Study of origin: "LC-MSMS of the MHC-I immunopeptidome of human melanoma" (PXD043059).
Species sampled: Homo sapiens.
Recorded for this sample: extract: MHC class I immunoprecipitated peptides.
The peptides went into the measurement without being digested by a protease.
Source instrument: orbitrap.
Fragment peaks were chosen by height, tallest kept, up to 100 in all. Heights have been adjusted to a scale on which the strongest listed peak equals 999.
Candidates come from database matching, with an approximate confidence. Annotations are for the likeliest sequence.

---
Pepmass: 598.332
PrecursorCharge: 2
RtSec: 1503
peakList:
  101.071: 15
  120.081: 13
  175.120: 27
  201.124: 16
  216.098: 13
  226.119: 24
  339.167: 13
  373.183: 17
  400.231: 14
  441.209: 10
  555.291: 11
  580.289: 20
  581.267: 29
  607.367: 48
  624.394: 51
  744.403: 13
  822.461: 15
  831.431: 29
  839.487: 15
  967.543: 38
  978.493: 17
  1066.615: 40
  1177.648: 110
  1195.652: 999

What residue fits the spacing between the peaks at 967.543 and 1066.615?
The step is 99.072; valine (V) has residue mass 99.068 and matches it.

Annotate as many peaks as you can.
175.120 is y1; 624.394 is y5; 839.487 is y7; 967.543 is y8; 1066.615 is y9; 607.367 is y5-NH3; 822.461 is y7-NH3; 339.167 is b3-H2O; 201.124 is a2; 1195.652 is parent; 101.071 is imm Q

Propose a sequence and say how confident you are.
EVQSQPPRVR - firm, 99%

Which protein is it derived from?
Ras GTPase-activating protein-binding protein 2 (G3BP2, Q9UN86), residues 283 to 292.

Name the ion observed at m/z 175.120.
The signal at m/z 175.120 is annotated y1: the last residue (R), charge 1+.

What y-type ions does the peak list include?
y1, y5, y7, y8 and y9.